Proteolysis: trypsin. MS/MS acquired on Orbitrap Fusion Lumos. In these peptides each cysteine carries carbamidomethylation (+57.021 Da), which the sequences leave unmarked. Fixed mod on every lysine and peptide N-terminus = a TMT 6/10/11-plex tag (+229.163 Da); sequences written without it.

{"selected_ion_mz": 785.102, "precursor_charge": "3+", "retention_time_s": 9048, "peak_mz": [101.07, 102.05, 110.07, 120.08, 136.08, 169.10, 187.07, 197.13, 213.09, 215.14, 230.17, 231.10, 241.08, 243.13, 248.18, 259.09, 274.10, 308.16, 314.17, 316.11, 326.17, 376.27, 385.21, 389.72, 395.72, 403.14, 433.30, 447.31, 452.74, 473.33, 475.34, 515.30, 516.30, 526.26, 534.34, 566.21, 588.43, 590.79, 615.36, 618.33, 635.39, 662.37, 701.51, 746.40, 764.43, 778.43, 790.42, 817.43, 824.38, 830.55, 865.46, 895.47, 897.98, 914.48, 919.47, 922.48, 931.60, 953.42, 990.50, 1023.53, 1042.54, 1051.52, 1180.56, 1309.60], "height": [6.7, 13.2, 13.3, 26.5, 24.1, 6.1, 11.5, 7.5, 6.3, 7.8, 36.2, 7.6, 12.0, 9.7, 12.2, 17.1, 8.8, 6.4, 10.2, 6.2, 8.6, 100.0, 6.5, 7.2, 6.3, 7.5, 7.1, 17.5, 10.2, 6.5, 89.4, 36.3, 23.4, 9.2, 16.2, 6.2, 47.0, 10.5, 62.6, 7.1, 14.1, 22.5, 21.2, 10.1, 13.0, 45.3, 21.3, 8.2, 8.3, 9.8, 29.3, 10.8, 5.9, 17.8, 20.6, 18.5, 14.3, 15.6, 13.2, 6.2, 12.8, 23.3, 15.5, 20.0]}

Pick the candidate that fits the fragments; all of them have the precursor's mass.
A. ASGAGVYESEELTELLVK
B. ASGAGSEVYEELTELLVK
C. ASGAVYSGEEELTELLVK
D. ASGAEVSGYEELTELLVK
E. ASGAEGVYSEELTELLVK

Candidate C: ASGAVYSGEEELTELLVK. b and y ions matched to peaks: 10 for A, 10 for B, 14 for C, 10 for D and 10 for E.

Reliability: 0.99
Identified fragments:
102.05 imm. E
136.08 imm. Y
187.07 internal-GE
197.13 internal-LT-H2O
213.09 internal-TE-H2O
215.14 internal-LT
230.17 cleaved tag
231.10 internal-TE
241.08 internal-EE-H2O
243.13 internal-EL
259.09 internal-EE
274.10 internal-SGE
316.11 internal-GEE
376.27 y1
403.14 internal-SGEE
475.34 y2
516.30 b4
588.43 y3
615.36 b5
701.51 y4
778.43 b6
830.55 y5
865.46 b7
922.48 b8
931.60 y6
1023.53 a9
1051.52 b9
1180.56 b10
1309.60 b11